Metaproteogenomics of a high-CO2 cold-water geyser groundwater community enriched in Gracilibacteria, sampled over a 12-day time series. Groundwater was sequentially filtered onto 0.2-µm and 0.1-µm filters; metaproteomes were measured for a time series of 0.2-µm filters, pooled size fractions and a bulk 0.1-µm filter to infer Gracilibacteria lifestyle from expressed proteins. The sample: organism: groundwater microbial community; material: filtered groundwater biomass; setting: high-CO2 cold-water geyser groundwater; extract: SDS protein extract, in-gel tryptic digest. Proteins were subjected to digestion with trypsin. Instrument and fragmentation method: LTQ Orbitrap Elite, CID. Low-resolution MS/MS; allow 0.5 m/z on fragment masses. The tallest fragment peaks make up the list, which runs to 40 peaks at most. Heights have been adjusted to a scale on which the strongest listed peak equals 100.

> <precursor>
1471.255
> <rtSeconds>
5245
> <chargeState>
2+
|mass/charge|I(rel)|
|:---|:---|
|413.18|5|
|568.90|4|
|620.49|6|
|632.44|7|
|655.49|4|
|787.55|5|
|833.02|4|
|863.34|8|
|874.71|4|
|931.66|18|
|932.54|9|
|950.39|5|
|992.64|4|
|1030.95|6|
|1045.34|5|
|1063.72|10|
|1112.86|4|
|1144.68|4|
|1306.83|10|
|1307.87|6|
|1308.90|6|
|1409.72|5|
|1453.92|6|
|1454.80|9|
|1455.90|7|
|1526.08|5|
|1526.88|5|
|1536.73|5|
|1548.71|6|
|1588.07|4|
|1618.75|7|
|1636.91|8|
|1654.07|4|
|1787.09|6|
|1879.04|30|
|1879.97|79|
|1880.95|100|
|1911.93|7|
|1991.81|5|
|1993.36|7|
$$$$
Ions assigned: 787.55 -> y7 | 874.71 -> y8 | 931.66 -> y9 | 1306.83 -> y12 | 1453.92 -> y13 | 1879.04 -> y17 | 863.34 -> b8 | 950.39 -> b9 | 1063.72 -> b10 | 1911.93 -> b17 | 1618.75 -> b15-NH3 | 1307.87 -> y12 M+1
Rank 1: MVFAGELDSLPEQAFYLVGSIDEVIAK (90%)
Molecular formula: C135H209N29O42S
Monoisotopic mass: 2940.4831 Da
Matched intensity: 26%
Order taken from the database: M1-D8, P11-A14, Y16-L17, I21-K27